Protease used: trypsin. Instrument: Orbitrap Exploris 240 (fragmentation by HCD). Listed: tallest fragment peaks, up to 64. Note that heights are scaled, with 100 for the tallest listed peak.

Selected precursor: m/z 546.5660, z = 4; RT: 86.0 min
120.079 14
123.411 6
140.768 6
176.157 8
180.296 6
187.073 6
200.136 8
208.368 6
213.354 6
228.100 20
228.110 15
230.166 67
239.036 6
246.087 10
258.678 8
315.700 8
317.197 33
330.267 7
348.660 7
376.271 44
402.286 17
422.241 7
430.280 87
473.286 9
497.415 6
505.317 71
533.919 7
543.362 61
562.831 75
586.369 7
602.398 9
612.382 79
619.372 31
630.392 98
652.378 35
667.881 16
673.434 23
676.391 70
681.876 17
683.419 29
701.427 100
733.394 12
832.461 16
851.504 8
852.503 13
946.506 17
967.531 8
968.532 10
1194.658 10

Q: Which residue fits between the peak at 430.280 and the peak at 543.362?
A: Observed difference: 113.082. Matching residue: leucine or isoleucine (L/I). Residue mass: 113.084.

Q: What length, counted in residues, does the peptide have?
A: It contains 13 residues.

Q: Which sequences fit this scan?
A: (+229.16)-SILSAMNLDK(+229.16)FEK(+229.16) - almost certain, 99%

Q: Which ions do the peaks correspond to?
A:
120.079	F immonium
230.166	intact tag
246.087	int. MN
317.197	b1
376.271	y1
402.286	a2
430.280	b2
473.286	int. DK(+229.16)
543.362	b3
562.831	y5^2
586.369	int. LDK(+229.16)
602.398	a4
612.382	b4-H2O
619.372	y6^2
630.392	b4
652.378	y3
667.881	y7-NH3^2
673.434	a5
676.391	y7^2
683.419	b5-H2O
701.427	b5
733.394	y8-NH3^2
832.461	b6
946.506	b7

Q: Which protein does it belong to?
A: GTPase-activating Rap/Ran-GAP domain-like protein 3 (Garnl3, Q3V0G7), residues 188 to 200.

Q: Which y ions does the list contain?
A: y1, y3, y5, y6 and y7.

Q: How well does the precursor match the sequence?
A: The error is -13.3 ppm, given a calculated m/z of 546.5733.